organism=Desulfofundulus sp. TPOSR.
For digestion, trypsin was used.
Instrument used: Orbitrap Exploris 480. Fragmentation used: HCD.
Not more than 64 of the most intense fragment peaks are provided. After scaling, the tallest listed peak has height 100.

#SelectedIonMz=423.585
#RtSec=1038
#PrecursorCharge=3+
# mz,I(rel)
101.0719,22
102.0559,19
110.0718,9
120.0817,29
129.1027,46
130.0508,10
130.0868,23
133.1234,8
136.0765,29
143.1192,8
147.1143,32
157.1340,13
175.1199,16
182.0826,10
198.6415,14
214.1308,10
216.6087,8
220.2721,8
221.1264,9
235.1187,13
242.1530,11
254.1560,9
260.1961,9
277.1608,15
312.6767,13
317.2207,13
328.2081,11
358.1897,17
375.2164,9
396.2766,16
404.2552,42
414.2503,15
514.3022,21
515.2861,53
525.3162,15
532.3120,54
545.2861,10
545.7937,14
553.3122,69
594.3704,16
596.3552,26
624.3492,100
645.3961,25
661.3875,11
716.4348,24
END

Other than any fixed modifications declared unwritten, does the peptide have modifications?
No, none.

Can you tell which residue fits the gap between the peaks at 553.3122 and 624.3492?
Between the peaks lies a gap of 71.0370, matching alanine (A), for which the residue mass is 71.0371.

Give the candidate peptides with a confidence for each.
1. GRPIEAIQSGLK (firm, 99%)

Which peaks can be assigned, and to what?
b(6) 624.3492; b(5) 553.3122; y(5) 532.3120; y(5)-NH3 515.2861; y(1)-H2O 129.1027; y(4) 404.2552; y(1) 147.1143; a(6) 596.3552; y(6) 645.3961; y(7) 716.4348; y(1)-NH3 130.0868; immonium Q 101.0719; y(5)-H2O 514.3022; immonium E 102.0559; b(5)^2 277.1608; a(5) 525.3162; y(3) 317.2207; b(6)^2 312.6767; int IQ 242.1530; b(2) 214.1308; y(2) 260.1961

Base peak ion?
The m/z 624.3492 peak is b(6), meaning the first 6 residues (GRPIEA), charge 1+.

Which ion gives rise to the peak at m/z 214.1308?
Peak m/z 214.1308 -> b(2): the first 2 residues (GR), charge 1+.

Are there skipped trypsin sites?
Missed sites: 0.

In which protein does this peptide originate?
CoA-substrate-specific enzyme activase, putative (SAMN02745219_03170, A0A1M6LK93, Desulfofundulus thermosubterraneus), residues 35 to 46.